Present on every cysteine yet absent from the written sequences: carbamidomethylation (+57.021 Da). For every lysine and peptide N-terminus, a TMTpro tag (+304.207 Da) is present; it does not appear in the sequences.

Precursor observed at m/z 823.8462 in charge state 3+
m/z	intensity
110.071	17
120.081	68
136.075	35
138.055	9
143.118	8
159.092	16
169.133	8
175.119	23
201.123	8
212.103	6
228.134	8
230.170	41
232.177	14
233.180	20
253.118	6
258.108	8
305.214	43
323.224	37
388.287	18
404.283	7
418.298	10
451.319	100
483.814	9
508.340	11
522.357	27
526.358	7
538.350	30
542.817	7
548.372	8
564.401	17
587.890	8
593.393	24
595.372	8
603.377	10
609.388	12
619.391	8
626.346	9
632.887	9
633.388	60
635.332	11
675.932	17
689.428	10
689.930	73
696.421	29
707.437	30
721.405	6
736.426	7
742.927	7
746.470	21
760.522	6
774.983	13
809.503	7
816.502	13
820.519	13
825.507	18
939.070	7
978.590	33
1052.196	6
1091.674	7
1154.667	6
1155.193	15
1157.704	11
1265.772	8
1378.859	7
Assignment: KQSLGE[+14.0157]LIGTLNAAK
Reliability: uncertain
Precursor neutral mass: 2468.517 Da
Fragment annotation: 305.21 (whole tag), 451.32 (y1), 522.36 (y2), 593.39 (y3), 633.39 (b6 2+), 689.43 (y4-H2O), 689.93 (b7 2+), 707.44 (y4), 746.47 (b8 2+), 774.98 (b9 2+), 816.50 (b10-H2O 2+), 820.52 (y5), 825.51 (b10 2+), 939.07 (b12 2+), 978.59 (y7), 1091.67 (y8), 1265.77 (b6), 1378.86 (b7)

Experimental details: The biological source of the sample is Homo sapiens. The proteins were cleaved with trypsin. The fragmentation method was HCD, and the measurements were made on Orbitrap Exploris 480.